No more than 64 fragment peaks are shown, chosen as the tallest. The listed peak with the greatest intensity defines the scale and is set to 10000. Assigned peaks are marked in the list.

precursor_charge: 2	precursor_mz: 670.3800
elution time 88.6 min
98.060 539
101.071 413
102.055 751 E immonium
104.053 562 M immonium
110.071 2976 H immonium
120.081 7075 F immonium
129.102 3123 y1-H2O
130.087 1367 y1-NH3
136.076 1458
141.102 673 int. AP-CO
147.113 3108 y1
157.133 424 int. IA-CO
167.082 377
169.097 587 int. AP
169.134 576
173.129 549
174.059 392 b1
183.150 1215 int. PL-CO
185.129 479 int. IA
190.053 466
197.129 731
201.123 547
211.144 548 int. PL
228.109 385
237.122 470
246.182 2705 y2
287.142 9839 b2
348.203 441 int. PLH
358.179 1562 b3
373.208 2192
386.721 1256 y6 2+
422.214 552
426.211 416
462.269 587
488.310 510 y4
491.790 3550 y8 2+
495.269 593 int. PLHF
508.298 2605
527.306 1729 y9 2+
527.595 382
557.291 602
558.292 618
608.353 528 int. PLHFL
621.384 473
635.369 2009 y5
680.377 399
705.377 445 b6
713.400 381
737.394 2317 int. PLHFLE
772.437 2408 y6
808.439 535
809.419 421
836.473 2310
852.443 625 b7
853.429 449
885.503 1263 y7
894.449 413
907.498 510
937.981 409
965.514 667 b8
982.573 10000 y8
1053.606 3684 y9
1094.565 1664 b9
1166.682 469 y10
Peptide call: [Acetyl]-MIAPLHFLEVK
Confidence: probable
Alternatives: -
Chemical formula: C64H102N14O15S
Monoisotopic mass: 1338.7370 Da
Error: +6.3 ppm
Intensity explained: 78%
Bonds covered: 10 of 10
Source protein: Jun dimerization protein 2 (JDP2, Q8WYK2)
Residues: 46-56
Residues the ladder does not order: none

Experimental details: The analysed material came from Homo sapiens. Sample conditions: strain: U2OS; treatment: hydroxyurea; time: 24 h; extract: His10-SUMO-2 conjugate purification (denaturing). Peptides were fragmented with HCD.